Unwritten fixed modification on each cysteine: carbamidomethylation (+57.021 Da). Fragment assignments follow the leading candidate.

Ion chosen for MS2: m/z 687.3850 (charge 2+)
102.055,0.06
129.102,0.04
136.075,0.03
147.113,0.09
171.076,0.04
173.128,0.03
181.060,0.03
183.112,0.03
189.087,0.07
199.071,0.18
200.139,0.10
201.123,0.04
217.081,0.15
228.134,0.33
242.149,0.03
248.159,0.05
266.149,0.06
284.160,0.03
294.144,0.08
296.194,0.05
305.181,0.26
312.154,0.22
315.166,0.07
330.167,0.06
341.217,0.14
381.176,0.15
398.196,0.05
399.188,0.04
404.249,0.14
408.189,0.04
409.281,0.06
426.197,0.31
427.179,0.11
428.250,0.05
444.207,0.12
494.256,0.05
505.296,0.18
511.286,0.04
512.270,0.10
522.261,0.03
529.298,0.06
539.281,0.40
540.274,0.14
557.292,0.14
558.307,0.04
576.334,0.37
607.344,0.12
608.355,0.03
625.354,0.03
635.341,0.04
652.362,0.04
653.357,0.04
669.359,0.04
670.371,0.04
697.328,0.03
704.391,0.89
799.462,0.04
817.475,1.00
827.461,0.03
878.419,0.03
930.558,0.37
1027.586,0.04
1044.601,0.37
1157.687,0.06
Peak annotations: y1 (147.113); y2 (248.159); y3 (305.181); y4 (404.249); y5 (505.296); y6 (576.334); y7 (704.391); y8 (817.475); y9 (930.558); y10 (1044.601); y11 (1157.687); b2 (217.081); b3 (330.167); b4 (444.207); b5 (557.292); b6 (670.371); y1-H2O (129.102); y8-H2O (799.462); b2-H2O (199.071); b3-H2O (312.154); b4-H2O (426.197); b4-NH3 (427.179); b5-H2O (539.281); b6-H2O (652.362); a1 (102.055); a2 (189.087); a5 (529.298); internal SL-CO (173.128); internal SL-H2O (183.112); internal LN-CO (200.139); internal SL (201.123); internal LN (228.134); internal IQ (242.149); internal SLN (315.166); internal LNL (341.217); internal SLNL (428.250)
Best match: ESLNLIQATVGTK (prob. 99%)
Mods: none
Molecular formula: C59H104N16O21
From protein: Neuropeptide (NEZAVI_LOCUS15864, A0A9P0HV58)
Protein positions: 86-98
Organism: Nezara viridula
Neutral mass: 1372.755 Da
Order not shown by the fragments: E1-S2

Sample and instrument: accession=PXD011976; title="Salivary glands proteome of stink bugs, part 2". The sample comes from Nezara viridula. Sample conditions: material: salivary glands; sex and stage: mature female; extract: soluble protein extract, trypsin digest. Proteolytic enzyme: trypsin. Measured on Q Exactive Plus.